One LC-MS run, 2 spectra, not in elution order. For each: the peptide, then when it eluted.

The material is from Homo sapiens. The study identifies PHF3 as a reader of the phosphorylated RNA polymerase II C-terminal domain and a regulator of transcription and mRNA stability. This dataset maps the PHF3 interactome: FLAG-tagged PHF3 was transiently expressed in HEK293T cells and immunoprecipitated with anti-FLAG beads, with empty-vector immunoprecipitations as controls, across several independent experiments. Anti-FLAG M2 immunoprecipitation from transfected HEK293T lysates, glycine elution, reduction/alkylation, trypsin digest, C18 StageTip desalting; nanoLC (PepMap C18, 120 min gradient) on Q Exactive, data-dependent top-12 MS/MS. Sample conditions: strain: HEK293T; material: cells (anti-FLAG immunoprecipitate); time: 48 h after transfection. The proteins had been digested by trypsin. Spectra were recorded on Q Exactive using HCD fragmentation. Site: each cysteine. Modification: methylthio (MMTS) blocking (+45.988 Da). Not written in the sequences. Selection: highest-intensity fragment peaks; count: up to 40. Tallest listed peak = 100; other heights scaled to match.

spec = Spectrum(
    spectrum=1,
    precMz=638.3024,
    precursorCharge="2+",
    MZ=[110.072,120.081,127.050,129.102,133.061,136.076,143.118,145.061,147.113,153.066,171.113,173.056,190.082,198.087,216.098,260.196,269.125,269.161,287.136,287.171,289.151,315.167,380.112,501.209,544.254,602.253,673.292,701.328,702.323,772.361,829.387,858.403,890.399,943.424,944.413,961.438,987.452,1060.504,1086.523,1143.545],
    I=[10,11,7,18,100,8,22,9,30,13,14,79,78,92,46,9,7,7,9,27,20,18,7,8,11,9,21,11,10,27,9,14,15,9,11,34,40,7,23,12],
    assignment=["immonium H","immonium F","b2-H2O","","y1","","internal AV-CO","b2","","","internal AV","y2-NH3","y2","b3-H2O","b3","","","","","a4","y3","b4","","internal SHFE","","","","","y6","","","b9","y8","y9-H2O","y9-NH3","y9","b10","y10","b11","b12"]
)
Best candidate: GSAVATSHFEVGN (confidence 0.99)
Eluted at 68.1 min

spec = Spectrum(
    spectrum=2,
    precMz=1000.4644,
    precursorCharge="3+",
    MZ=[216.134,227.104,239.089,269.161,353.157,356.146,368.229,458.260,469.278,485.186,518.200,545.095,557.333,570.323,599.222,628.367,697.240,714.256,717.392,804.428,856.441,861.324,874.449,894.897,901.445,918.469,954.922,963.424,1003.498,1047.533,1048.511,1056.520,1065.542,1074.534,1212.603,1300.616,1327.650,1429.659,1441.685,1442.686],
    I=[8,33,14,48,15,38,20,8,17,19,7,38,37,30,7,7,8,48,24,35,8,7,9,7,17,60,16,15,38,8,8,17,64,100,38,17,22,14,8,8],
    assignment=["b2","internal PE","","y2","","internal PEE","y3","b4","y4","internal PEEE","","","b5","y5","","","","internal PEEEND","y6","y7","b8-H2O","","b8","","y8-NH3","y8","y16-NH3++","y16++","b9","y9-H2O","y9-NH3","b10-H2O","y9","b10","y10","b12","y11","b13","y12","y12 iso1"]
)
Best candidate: SKIEVSTEEAPEEENDFFNSFTTVLH (confidence 0.99)
Eluted at 162.9 min